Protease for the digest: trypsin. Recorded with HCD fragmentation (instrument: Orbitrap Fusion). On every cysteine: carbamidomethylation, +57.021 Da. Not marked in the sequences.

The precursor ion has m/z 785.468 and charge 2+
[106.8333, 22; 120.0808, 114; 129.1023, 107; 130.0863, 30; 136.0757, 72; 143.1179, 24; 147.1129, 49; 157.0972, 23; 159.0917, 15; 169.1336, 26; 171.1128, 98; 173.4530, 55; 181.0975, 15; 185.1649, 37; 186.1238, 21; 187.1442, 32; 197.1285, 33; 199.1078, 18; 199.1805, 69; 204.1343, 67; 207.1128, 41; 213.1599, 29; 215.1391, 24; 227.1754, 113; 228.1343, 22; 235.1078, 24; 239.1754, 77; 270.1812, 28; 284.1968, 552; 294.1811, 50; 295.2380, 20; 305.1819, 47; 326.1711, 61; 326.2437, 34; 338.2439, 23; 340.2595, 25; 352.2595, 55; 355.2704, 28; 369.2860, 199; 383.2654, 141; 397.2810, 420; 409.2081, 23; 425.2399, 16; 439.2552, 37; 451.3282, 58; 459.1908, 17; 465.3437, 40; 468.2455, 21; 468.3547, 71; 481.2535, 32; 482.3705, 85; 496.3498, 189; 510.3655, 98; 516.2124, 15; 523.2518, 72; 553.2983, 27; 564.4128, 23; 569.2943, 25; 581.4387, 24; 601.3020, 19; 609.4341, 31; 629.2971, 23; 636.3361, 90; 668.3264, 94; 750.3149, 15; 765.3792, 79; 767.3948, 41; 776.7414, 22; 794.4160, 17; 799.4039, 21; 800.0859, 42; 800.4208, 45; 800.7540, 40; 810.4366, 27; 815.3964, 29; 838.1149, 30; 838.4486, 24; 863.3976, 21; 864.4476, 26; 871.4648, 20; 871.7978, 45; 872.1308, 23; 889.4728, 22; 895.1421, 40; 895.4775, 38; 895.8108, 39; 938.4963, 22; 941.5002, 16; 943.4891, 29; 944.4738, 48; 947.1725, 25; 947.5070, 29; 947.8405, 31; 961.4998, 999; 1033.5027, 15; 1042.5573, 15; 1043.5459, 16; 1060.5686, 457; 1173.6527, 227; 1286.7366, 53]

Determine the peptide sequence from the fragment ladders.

With m/z 785.468 and charge 2+, the precursor has a neutral mass of 1568.921 Da.

From a start of water plus a proton (19.018), the y ions read from the C-terminal end:
y1 147.1129: +128.0951 = K
y2 294.1811: +147.0682 = F
y3 409.2081: +115.0270 = D
y4 523.2518: +114.0437 = N
y5 636.3361: +113.0843 = L/I
y6 765.3792: +129.0431 = E
y7 864.4476: +99.0684 = V
y8 961.4998: +97.0522 = P
y9 1060.5686: +99.0688 = V
y10 1173.6527: +113.0841 = L/I
y11 1286.7366: +113.0839 = L/I
From the last y ion to the intact peptide (MH+): 283.19 = a gap of unknown composition

b series, N-terminal end first, starting from the mass of a proton (1.007):
b2 171.1128: +170.1055 = possibly A + V, or G + L/I
b3 284.1968: +113.0840 = L/I
b4 397.2810: +113.0842 = L/I
b5 510.3655: +113.0845 = L/I
b6 609.4341: +99.0686 = V

Result: [gap 170.1055]LLLVPVELNDFK, incomplete where a mass is shown. L = Leu or Ile.

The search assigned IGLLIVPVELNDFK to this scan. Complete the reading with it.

IG accounts for the 170.1055 gap (calc. 170.106).
Peptide mass: 1568.918 Da (calculated).

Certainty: 99%
Peak labels:
147.1129	y1
294.1811	y2
409.2081	y3
523.2518	y4
636.3361	y5
765.3792	y6
864.4476	y7
961.4998	y8
481.2535	y8++
1060.5686	y9
1173.6527	y10
1286.7366	y11
171.1128	b2
284.1968	b3
397.2810	b4
510.3655	b5
609.4341	b6
129.1023	y1-H2O
130.0863	y1-NH3
943.4891	y8-H2O
944.4738	y8-NH3
1042.5573	y9-H2O
1043.5459	y9-NH3
143.1179	a2
369.2860	a4
482.3705	a5
581.4387	a6
169.1336	VP-CO internal
185.1649	IV-CO internal
197.1285	VP internal
199.1805	LL-CO internal
213.1599	IV internal
227.1754	LL internal
228.1343	LN internal
326.1711	PVE internal
326.2437	LIV internal
340.2595	LLI internal
425.2399	VPVE internal
439.2552	PVEL internal
553.2983	PVELN internal
668.3264	PVELND internal
120.0808	Imm-F